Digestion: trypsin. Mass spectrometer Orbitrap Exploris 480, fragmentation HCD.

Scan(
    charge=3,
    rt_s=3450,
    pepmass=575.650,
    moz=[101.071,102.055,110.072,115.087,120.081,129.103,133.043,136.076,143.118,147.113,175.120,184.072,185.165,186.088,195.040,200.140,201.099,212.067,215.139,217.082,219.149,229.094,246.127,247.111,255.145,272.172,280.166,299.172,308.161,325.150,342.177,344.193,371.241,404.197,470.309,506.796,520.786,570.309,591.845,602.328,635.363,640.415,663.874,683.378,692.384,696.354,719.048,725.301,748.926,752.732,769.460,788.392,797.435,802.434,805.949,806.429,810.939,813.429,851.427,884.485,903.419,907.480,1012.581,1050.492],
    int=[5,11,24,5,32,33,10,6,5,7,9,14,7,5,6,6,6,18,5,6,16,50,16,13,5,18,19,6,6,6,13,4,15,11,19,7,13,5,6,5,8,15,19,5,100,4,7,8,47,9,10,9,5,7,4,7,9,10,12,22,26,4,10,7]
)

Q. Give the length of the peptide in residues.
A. Length: 17 residues.

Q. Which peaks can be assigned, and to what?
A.
- y1, 175.12
- y2, 272.17
- y3, 371.24
- y4, 470.31
- y6, 640.42
- y7, 769.46
- y8, 884.49
- y9, 1012.58
- y9^2, 506.80
- y11^2, 591.85
- y12^2, 635.36
- y13^2, 663.87
- y14^2, 692.38
- y15^2, 748.93
- y16^2, 805.95
- b2, 229.09
- b3, 342.18
- y2-NH3, 255.15
- y14-H2O^2, 683.38
- y16-NH3^2, 797.44
- b2-NH3, 212.07
- b3-NH3, 325.15
- a2, 201.10
- immonium E, 102.06

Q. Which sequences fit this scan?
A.
1. NNLGGSGLKDEGLVVPR, probability 0.99

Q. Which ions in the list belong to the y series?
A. y1, y2, y3, y4, y6, y7, y8, y9, y11, y12, y13, y14, y15 and y16.